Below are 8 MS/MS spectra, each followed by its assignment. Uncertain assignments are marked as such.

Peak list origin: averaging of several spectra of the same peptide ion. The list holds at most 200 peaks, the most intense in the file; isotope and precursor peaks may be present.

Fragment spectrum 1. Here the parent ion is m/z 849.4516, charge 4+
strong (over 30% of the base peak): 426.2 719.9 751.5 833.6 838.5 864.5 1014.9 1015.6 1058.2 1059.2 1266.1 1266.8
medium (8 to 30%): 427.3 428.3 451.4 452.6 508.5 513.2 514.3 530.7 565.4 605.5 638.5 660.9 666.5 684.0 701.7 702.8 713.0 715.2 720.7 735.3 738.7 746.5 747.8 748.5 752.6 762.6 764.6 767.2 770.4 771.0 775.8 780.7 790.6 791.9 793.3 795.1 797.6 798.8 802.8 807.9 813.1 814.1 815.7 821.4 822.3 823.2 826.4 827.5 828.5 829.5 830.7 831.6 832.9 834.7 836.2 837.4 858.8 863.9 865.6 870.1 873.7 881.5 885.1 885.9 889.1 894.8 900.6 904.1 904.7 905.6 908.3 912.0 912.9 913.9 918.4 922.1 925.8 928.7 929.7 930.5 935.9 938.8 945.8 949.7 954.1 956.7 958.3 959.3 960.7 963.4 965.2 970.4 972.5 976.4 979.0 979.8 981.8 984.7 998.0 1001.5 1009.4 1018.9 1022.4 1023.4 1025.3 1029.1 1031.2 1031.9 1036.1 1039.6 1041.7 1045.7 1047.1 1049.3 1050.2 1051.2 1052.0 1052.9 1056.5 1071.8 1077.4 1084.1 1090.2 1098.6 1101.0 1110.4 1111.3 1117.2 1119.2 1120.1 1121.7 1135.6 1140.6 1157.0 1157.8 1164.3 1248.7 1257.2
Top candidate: [iTRAQ8plex]-GFELIPSENFTSLSVMQAVGSVMTNK[iTRAQ8plex] [90%]
Bond coverage: 9 of 25 | Protein: Serine hydroxymethyltransferase 2, mitochondrial (SHM2, Q94C74)
Matched peaks:
* 451.4 = y1+
* 565.4 = y2+
* 666.5 = y3+
* 797.6 = y4+
* 885.1 = y14++
* 928.7 = y15++
* 1266.1 = y21++
* 751.5 = b4+
* 864.5 = b5+
* 719.9 = b10++
* 752.6 = b4+ iso1
* 865.6 = b5+ iso1

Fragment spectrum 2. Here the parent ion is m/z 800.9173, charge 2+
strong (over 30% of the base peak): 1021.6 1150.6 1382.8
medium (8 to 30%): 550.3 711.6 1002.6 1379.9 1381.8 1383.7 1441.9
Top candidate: [iTRAQ8plex]-FEELNNDLFR [60%]
Matched peaks:
* 550.3 = y4+
* 1002.6 = y8-H2O+

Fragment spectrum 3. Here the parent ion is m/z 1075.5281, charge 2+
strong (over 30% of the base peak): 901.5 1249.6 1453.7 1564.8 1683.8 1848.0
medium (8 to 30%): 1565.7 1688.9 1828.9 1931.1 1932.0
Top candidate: [iTRAQ8plex]-YTQGFSGADITEIC[Carbamidomethyl]QR [60%]
Matched peaks:
* 1249.6 = y11+
* 1453.7 = y13+
* 901.5 = b5+
* 1848.0 = b14+
* 1564.8 = y14-NH3+
* 1565.7 = y14-NH3+ iso1

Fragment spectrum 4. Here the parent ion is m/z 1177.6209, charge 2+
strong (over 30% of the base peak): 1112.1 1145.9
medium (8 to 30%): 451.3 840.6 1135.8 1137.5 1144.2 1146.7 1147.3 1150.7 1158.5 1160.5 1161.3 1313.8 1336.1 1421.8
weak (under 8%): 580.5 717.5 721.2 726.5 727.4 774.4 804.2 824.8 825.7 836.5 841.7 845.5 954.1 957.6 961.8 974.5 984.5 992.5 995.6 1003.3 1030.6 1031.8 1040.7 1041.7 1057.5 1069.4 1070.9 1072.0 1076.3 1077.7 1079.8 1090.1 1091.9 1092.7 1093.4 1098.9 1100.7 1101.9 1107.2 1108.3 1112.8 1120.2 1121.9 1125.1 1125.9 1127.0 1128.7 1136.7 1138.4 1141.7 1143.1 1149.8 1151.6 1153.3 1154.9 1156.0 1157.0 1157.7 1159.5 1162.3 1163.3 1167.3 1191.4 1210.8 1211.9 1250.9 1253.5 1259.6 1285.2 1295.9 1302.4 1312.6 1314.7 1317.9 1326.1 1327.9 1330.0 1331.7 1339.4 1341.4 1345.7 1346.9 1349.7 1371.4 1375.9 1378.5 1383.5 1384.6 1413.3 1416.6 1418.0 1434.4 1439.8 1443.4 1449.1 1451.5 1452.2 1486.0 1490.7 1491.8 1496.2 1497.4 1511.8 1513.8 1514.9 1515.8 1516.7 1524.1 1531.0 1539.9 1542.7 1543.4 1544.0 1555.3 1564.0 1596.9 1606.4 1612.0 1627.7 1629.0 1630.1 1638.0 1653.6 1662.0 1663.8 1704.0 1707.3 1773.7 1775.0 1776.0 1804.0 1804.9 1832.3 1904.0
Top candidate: [iTRAQ8plex]-AM[Oxidation]GIMNSFINDIFEK[iTRAQ8plex] [50%]; else [iTRAQ8plex]-AMGIM[Oxidation]NSFINDIFEK[iTRAQ8plex] [40%]
The site of the modification is ambiguous.
Matched peaks for the first candidate:
* 451.3 = y1+
* 727.4 = y3+
* 840.6 = y4+
* 1627.7 = b12+
* 1904.0 = b14+
* 841.7 = y4+ iso1

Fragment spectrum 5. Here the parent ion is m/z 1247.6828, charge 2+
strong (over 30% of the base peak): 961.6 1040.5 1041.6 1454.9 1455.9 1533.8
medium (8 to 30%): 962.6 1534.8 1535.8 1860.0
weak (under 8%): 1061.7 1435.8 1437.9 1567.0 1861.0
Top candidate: [iTRAQ8plex]-C[Carbamidomethyl]GINYQPPTVVPGGDLAK[iTRAQ8plex] [60%]
Matched peaks:
* 961.6 = y7+
* 1454.9 = y12+
* 1860.0 = y15+
* 1040.5 = b6+
* 1533.8 = b11+
* 1437.9 = y12-NH3+
* 962.6 = y7+ iso1
* 1041.6 = b6+ iso1
* 1455.9 = y12+ iso1
* 1534.8 = b11+ iso1
* 1861.0 = y15+ iso1

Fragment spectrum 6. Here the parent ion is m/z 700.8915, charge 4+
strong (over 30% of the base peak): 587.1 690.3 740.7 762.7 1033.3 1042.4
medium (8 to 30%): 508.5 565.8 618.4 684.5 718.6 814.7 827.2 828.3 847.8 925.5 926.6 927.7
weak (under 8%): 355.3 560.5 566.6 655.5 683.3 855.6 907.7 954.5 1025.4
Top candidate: [iTRAQ8plex]-VSTDSSLLTTLTFDEPAPGLK[iTRAQ8plex] [90%]
Bond coverage: 7 of 20 | Protein: Mitochondrial outer membrane protein porin 3 (VDAC3, Q9SMX3)
Matched peaks:
* 718.6 = y4+
* 508.5 = y7++
* 565.8 = y8++
* 690.3 = y10++
* 847.8 = y13++
* 655.5 = b10++
* 762.7 = b12++
* 1042.4 = b17++
* 827.2 = b13-H2O++
* 1033.3 = b17-H2O++

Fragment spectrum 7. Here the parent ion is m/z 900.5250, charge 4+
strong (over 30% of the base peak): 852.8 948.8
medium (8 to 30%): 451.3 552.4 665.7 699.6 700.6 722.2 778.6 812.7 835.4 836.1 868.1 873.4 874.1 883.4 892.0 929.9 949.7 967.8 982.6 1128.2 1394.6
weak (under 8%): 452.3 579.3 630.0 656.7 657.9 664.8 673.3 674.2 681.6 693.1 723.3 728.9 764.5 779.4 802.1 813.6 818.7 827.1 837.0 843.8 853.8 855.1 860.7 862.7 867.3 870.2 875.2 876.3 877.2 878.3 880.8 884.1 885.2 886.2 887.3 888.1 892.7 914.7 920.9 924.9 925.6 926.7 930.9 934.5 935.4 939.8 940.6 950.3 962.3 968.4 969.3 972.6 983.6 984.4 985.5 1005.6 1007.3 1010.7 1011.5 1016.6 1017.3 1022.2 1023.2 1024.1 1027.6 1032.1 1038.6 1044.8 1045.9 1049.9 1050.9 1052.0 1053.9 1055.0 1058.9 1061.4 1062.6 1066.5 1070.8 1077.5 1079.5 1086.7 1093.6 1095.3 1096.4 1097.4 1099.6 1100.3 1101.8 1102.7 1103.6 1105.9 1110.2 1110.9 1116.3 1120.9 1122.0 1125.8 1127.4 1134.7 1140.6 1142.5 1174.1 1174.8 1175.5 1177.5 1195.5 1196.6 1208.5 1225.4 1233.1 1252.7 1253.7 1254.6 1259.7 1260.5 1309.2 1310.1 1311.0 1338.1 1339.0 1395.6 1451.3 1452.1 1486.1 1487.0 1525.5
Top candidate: [iTRAQ8plex]-IHSENTGNTAILNLLPLLQGNVGLIFTK[iTRAQ8plex] [99%]
Bond coverage: 12 of 27 | Protein: Large ribosomal subunit protein uL10y (RPP0B, Q42112)
Matched peaks:
* 451.3 = y1+
* 552.4 = y2+
* 699.6 = y3+
* 812.7 = y4+
* 925.6 = y5+
* 982.6 = y6+
* 852.8 = y13++
* 665.7 = b10++
* 722.2 = b11++
* 778.6 = b12++
* 835.4 = b13++
* 892.0 = b14++
* 948.8 = b15++
* 1394.6 = b24++
* 452.3 = y1+ iso1
* 700.6 = y3+ iso1
* 813.6 = y4+ iso1
* 983.6 = y6+ iso1

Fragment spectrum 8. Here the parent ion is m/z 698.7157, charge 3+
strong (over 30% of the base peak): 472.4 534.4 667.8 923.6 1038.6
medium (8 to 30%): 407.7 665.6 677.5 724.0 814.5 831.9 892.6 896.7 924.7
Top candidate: [iTRAQ8plex]-WGEHELDYLLFIVR [99%]
Bond coverage: 6 of 13 | Protein: Isopentenyl-diphosphate Delta-isomerase II, chloroplastic (IPP2, Q42553)
Matched peaks:
* 534.4 = y4+
* 923.6 = y7+
* 677.5 = b3+
* 814.5 = b4+
* 407.7 = b4++
* 472.4 = b5++
* 667.8 = b8++
* 1038.6 = y8+ or b6-H2O+
* 924.7 = y7+ iso1

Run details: Source species: Arabidopsis thaliana. Which fragmentation method? CID. Fragment masses are of low resolution, good to about 0.5 m/z.